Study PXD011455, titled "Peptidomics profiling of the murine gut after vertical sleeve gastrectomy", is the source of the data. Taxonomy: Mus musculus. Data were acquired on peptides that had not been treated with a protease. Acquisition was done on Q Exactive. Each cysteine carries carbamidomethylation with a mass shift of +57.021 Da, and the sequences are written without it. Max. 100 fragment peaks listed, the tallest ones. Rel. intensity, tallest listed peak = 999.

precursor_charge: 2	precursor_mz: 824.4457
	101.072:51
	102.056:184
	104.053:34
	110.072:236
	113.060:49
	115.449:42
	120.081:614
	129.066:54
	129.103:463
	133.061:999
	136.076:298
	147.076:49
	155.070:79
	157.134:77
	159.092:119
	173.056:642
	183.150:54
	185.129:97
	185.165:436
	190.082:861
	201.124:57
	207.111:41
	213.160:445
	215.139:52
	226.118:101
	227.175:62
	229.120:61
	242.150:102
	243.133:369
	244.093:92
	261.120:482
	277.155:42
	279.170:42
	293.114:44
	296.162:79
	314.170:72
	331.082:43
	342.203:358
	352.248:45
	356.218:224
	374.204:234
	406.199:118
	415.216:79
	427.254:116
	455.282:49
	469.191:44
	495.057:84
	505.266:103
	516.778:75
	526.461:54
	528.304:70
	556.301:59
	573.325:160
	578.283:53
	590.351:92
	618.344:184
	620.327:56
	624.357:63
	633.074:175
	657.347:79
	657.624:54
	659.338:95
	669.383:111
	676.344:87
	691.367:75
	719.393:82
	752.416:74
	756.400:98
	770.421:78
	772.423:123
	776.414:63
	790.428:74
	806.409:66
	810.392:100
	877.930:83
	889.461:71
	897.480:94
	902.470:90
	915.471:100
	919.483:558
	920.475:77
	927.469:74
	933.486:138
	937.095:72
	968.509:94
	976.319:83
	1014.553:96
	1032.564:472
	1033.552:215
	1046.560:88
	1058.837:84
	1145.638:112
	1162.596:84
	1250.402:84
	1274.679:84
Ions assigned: int. AG-CO 101.07, Imm-E 102.06, int. AG 129.07, y1 133.06, Imm-Y 136.08, int. LA-CO 157.13, y2-NH3 173.06, int. LA 185.13, a2 185.17, y2 190.08, b2 213.16, int. LT 215.14, int. IL 227.18, int. LAG 242.15, int. LE 243.13, y3-NH3 244.09, y3 261.12, int. YL 277.16, int. EY 293.11, int. AEI-H2O 296.16, int. AEI 314.17, b3 342.20, int. EIL 356.22, y4 374.20, int. LEY 406.20, int. LTAE 415.22, int. AEIL 427.25, b4 505.27, b5 618.34, b6 719.39, b7-H2O 772.42, b7 790.43, b8 919.48, b9-H2O 1014.55, b9 1032.56, b10 1145.64, b11 1274.68
Match: VLEYLTAEILELAGN, almost certain
Modifications: none
Precursor error: +0.1 ppm
Order not shown by the fragments: V1-L2